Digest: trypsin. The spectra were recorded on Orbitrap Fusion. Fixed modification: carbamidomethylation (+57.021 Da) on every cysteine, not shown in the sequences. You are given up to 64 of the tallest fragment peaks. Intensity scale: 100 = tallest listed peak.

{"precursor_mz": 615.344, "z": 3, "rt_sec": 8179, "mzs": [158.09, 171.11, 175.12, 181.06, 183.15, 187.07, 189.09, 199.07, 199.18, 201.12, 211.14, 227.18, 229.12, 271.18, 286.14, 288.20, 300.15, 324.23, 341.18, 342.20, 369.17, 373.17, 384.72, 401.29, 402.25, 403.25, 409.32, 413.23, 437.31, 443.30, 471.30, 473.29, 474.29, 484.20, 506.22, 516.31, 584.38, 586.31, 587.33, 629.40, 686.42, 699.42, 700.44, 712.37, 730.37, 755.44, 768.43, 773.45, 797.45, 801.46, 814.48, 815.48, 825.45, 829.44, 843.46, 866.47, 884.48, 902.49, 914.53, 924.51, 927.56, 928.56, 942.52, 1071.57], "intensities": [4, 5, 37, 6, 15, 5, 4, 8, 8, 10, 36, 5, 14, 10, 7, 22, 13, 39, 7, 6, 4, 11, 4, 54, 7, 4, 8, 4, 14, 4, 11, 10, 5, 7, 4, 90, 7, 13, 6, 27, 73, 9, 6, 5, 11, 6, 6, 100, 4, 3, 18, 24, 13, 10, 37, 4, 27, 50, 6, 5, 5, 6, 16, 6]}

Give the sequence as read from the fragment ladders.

The precursor at m/z 615.344 with charge 3+ has a neutral mass of 1843.010 Da.

The y ions, taken from the C-terminus, build up from water plus a proton (19.018):
y1 175.12: +156.10 = R
y2 288.20: +113.08 = L/I
y3 401.29: +113.09 = L/I
y4 516.31: +115.02 = D
y5 629.40: +113.09 = L/I
y6 686.42: +57.02 = G
y7 773.45: +87.03 = S
y8 902.49: +129.04 = E
From the final y ion to the whole peptide (MH+): 941.53 = a gap, not read here

b ladder (N-terminus first), start = proton (1.007):
b2 211.14: +210.13 = tentatively L/I + P, order unknown
b3 324.23: +113.09 = L/I
b4 437.31: +113.08 = L/I
b5 584.38: +147.07 = F
b 843.46: +259.08 = tentatively C(+57.02) + V, or M + Q, order unknown
b 942.52: +99.06 = V
b 1071.57: +129.05 = E

So far the sequence reads {210.13}LLF{259.08}VESGLDLLR, with masses in place of the unread parts. Any L could be I.

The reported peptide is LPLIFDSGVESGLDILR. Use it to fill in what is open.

210.13: LP, 210.137 by calculation
259.08: DSG, 259.080 by calculation
The whole peptide comes to 1843.009 Da, against 1843.010 measured.

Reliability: 98%
Fragment annotation:
158.09: y(1)-NH3
171.11: GL internal
175.12: y(1)
183.15: a(2)
199.18: LI-CO internal
201.12: VE-CO internal
211.14: b(2)
227.18: LI internal
229.12: VE internal
271.18: y(2)-NH3
286.14: GVE internal
288.20: y(2)
324.23: b(3)
342.20: LDI internal
373.17: SGVE internal
401.29: y(3)
409.32: a(4)
437.31: b(4)
471.30: PLIF internal
516.31: y(4)
584.38: b(5)
629.40: y(5)
686.42: y(6)
755.44: y(7)-H2O
768.43: b(7)-H2O
773.45: y(7)
825.45: b(8)-H2O
843.46: b(8)
884.48: y(8)-H2O
902.49: y(8)
914.53: a(9)
924.51: b(9)-H2O
942.52: b(9)
1071.57: b(10)